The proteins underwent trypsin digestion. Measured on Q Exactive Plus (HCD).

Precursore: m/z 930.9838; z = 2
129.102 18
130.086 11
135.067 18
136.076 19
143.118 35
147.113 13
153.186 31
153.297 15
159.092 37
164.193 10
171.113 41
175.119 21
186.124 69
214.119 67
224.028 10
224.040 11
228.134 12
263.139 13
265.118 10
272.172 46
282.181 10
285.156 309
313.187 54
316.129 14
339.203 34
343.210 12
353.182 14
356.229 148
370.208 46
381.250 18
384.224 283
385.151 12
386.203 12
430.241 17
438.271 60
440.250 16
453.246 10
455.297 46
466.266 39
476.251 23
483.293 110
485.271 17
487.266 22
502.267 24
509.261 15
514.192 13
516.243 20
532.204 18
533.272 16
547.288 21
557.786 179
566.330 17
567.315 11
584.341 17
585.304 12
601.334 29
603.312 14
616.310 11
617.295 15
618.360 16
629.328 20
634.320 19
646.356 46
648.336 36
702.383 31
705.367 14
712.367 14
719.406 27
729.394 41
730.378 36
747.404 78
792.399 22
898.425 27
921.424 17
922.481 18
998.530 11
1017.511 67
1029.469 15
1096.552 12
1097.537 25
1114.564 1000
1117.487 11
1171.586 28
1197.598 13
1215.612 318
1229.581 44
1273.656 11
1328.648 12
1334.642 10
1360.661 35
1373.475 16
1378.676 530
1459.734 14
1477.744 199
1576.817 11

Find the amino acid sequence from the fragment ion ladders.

Precursor: m/z 930.9838; charge: 2+; neutral mass: 1859.953 Da.

y series, C-terminal residue first, counted from water plus a proton (19.018):
y1 175.119: +156.101 = R
y2 272.172: +97.053 = P
y3 343.210: +71.038 = A
y4 430.241: +87.031 = S
y6 705.367: +275.126 = a mass that would fit F + Q, or K + M(+15.99)
y7 792.399: +87.032 = S
y9 1017.511: +225.112 = a mass that would fit P + Q
y10 1114.564: +97.053 = P
y11 1215.612: +101.048 = T
y12 1378.676: +163.064 = Y
y13 1477.744: +99.068 = V
y14 1576.817: +99.073 = V
From the final y ion to the whole peptide (MH+): 284.14 = a mass that would fit F + H, or Q + R

The b series goes from the N-terminus, and its starting value is a proton (1.007):
b2 171.113: +170.106 = a mass that would fit A + V, or G + L/I
b3 285.156: +114.043 = N
b4 384.224: +99.068 = V
b5 483.293: +99.069 = V
b6 646.356: +163.063 = Y
b7 747.404: +101.048 = T

Together the steps give [170.106]NVVYTP[225.112]S[275.126]SAPR, with each open stretch written as its mass.

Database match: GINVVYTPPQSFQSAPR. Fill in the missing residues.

170.106 Da is GI, whose residues add up to 170.106.
225.112 Da is PQ, whose residues add up to 225.111.
275.126 Da is FQ, whose residues add up to 275.127.
The whole peptide comes to 1859.953 Da, against 1859.953 measured.

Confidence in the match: very strong
Fragment annotation: 175.12 y1+, 272.17 y2+, 343.21 y3+, 430.24 y4+, 705.37 y6+, 792.40 y7+, 1017.51 y9+, 509.26 y9++, 1114.56 y10+, 557.79 y10++, 1215.61 y11+, 1378.68 y12+, 1477.74 y13+, 1576.82 y14+, 171.11 b2+, 285.16 b3+, 384.22 b4+, 483.29 b5+, 646.36 b6+, 747.40 b7+, 1096.55 y10-H2O+, 1097.54 y10-NH3+, 1197.60 y11-H2O+, 1360.66 y12-H2O+, 1459.73 y13-H2O+, 466.27 b5-NH3+, 629.33 b6-NH3+, 729.39 b7-H2O+, 730.38 b7-NH3+, 143.12 a2+, 356.23 a4+, 455.30 a5+, 618.36 a6+, 719.41 a7+, 186.12 int NV-CO, 214.12 int NV, 228.13 int IN, 263.14 int VY, 265.12 int YT, 313.19 int NVV, 476.25 int NVVY, 136.08 Imm-Y